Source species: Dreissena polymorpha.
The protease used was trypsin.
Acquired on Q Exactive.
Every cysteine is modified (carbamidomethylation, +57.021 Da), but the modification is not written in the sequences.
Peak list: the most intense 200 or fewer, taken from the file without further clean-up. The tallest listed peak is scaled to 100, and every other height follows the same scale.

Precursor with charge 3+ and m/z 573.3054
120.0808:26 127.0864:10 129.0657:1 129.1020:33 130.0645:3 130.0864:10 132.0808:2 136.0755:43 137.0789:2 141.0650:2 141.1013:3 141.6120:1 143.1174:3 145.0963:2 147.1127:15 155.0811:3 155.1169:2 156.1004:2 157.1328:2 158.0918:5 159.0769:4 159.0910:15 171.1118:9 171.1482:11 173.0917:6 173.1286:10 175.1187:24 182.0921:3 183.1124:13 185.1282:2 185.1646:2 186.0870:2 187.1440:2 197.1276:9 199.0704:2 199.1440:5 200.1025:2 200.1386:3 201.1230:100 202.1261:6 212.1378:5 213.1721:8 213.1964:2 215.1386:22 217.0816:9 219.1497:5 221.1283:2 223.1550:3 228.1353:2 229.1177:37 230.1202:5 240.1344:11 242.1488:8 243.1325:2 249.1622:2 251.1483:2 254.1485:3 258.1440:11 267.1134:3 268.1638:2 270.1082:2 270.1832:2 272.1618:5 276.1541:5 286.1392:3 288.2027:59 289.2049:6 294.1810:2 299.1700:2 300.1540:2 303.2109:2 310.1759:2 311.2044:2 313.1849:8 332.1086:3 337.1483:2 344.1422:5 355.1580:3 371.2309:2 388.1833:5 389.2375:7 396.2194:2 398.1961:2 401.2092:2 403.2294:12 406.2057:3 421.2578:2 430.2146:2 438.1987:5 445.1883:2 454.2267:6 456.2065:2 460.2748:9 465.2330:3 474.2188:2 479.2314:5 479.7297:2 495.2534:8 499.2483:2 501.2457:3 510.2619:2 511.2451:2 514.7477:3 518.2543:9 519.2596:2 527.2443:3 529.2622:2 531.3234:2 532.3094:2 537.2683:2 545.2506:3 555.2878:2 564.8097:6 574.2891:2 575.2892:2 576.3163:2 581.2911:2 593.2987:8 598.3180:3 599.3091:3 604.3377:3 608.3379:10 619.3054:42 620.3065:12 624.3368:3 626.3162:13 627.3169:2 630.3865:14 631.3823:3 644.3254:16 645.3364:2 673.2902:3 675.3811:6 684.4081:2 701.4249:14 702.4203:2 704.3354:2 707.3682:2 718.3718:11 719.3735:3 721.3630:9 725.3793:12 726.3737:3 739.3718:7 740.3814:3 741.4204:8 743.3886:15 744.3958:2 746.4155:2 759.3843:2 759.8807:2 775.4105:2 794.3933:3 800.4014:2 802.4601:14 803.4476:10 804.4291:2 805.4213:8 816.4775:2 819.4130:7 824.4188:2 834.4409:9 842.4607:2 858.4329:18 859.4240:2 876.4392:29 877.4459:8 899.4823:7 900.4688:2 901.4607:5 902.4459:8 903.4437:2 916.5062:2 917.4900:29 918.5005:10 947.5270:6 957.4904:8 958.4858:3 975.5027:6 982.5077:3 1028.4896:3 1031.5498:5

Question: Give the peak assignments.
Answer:
158.0918 → y1-NH3
175.1187 → y1
217.0816 → a2
240.1344 → internal VGT-H2O
254.1485 → internal TAV-H2O
258.1440 → internal VGT
270.1832 → internal AVV
272.1618 → internal TAV
288.2027 → y2
289.2049 → y2 13C
332.1086 → internal TDD
344.1422 → internal DDL
355.1580 → b3-H2O
371.2309 → internal TAVV
401.2092 → y7-H2O(2+)
403.2294 → y3
430.2146 → y8-NH3(2+)
456.2065 → b4-H2O
474.2188 → b4
518.2543 → y4
519.2596 → y4 13C
527.2443 → b5-H2O
545.2506 → b5
619.3054 → y5
620.3065 → y5 13C
626.3162 → b6-H2O
627.3169 → b6-H2O 13C
644.3254 → b6
718.3718 → y6
719.3735 → y6 13C
725.3793 → b7-H2O
726.3737 → b7-NH3
743.3886 → b7
744.3958 → b7 13C
819.4130 → y7
842.4607 → b8
858.4329 → y8-H2O
859.4240 → y8-NH3
876.4392 → y8
877.4459 → y8 13C
899.4823 → b9
957.4904 → y9-H2O
958.4858 → y9-H2O 13C
975.5027 → y9
982.5077 → b10-H2O

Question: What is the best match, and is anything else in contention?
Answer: EDKTAVVVGTVTDDLR - confident